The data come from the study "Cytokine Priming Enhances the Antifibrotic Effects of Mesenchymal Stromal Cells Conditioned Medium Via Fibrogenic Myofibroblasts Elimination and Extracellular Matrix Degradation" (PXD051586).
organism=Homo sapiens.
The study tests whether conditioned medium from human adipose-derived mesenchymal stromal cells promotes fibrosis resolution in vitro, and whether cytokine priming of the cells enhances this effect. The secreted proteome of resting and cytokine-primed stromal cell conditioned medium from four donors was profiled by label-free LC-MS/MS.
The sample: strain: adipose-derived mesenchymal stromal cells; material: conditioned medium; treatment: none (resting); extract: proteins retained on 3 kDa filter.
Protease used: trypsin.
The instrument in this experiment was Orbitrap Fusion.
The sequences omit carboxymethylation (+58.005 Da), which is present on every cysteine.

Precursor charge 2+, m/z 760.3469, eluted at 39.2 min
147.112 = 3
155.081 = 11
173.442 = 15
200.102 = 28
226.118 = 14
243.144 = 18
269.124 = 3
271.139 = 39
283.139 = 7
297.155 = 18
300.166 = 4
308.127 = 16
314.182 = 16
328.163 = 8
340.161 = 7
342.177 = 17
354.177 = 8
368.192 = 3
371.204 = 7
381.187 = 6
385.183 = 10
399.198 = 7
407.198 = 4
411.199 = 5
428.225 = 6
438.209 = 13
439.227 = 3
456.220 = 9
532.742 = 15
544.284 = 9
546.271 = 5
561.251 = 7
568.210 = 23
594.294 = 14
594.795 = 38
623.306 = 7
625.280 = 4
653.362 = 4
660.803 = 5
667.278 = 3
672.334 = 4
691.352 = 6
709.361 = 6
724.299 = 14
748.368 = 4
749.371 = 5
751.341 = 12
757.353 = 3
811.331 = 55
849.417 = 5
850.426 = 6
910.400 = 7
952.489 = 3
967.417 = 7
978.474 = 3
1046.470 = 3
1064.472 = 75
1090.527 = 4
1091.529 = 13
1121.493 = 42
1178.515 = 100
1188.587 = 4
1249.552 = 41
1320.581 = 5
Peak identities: {"y1 +K": 147.112, "y2 +C": 308.127, "y3 +V": 407.198, "y4 +C": 568.210, "y5 +V": 667.278, "y6 +G": 724.299, "y7 +S": 811.331, "y8 +V": 910.400, "y9 +G": 967.417, "y10 +P": 1064.472, "y10^2": 532.742, "y11 +G": 1121.493, "y11^2": 561.251, "y12 +G": 1178.515, "y13 +A": 1249.552, "y13^2": 625.280, "y14 +A": 1320.581, "y14^2": 660.803, "b3 +AGA": 200.102, "b4 +A": 271.139, "b5 +A": 342.177, "b6 +G": 399.198, "b7 +G": 456.220, "b10 +PGV": 709.361, "b13 +SGV": 952.489, "y10-H2O": 1046.470, "b6-H2O": 381.187, "b7-H2O": 438.209, "b10-H2O": 691.352, "a4": 243.144, "a5": 314.182, "a6": 371.204, "a7": 428.225, "precursor-H2O^2": 751.341, "internal-GP": 155.081, "internal-GGPG": 269.124, "internal-AGGP": 283.139}
Putative peptide: AGAAAGGPGVSGVCVCK - 0.99
Elemental formula: C61H102N18O23S2
Calculated monoisotopic mass: 1518.6807 Da
Matched intensity: 74%
Backbone bonds with an ion: 14 of 16
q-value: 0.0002
Protein: Insulin-like growth factor-binding protein 7 (IGFBP7, Q16270)
Location: 98-114
Species: Homo sapiens
Observed mass: 1518.679 Da
Residues the ladder does not order: A1-A3